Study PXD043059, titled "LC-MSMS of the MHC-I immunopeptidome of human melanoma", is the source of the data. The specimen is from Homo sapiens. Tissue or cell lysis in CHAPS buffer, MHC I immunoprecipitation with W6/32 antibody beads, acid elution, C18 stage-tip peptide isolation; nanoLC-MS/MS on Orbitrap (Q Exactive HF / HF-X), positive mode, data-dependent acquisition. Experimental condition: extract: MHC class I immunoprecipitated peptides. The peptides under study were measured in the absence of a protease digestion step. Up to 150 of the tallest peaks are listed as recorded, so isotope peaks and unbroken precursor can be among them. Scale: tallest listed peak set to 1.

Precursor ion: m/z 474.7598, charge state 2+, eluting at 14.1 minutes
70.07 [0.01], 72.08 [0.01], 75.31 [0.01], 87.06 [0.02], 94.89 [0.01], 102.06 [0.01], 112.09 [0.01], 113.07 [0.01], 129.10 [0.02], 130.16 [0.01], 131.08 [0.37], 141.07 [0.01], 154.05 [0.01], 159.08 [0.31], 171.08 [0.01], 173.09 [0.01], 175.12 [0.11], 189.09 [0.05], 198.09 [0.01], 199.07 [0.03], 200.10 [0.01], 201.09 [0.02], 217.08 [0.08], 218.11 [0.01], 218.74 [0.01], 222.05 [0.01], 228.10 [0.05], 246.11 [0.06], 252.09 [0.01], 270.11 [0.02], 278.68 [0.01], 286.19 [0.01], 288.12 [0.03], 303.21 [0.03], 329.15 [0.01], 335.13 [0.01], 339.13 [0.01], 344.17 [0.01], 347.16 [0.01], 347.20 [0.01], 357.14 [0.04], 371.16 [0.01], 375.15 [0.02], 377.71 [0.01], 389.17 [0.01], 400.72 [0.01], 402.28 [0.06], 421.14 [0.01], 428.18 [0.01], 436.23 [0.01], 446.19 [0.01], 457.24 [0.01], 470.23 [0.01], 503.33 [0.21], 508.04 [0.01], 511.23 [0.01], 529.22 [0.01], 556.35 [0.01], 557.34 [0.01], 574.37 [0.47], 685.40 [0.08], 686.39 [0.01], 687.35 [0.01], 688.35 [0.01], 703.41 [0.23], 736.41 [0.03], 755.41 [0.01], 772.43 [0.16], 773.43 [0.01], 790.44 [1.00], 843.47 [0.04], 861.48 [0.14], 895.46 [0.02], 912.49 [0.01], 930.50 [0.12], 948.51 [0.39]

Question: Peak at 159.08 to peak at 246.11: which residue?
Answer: The step is 87.03; serine (S) has residue mass 87.03 and matches it.

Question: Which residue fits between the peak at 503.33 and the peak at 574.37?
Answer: Difference 71.04, in line with alanine (A) (residue mass 71.04).

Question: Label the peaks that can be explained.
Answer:
mz,ion
72.08,imm V
102.06,imm E
112.09,imm R-NH3
131.08,a2
141.07,b2-H2O
159.08,b2
173.09,int AT
175.12,y1
189.09,int SE-CO
199.07,int SE-H2O
201.09,int EA
217.08,int SE
218.11,a3
228.10,b3-H2O
246.11,b3
270.11,int ASE-H2O
278.68,y5-H2O++
286.19,y2-NH3
288.12,int ASE
303.21,y2
347.16,a4
357.14,b4-H2O
375.15,b4
389.17,int SEAT
402.28,y3
428.18,b5-H2O
446.19,b5
503.33,y4
529.22,b6-H2O
556.35,y5-H2O
557.34,y5-NH3
574.37,y5
685.40,y6-H2O
703.41,y6
772.43,y7-H2O
790.44,y7
843.47,y8-H2O
861.48,y8
948.51,precursor

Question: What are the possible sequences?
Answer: SASEATVKR 99%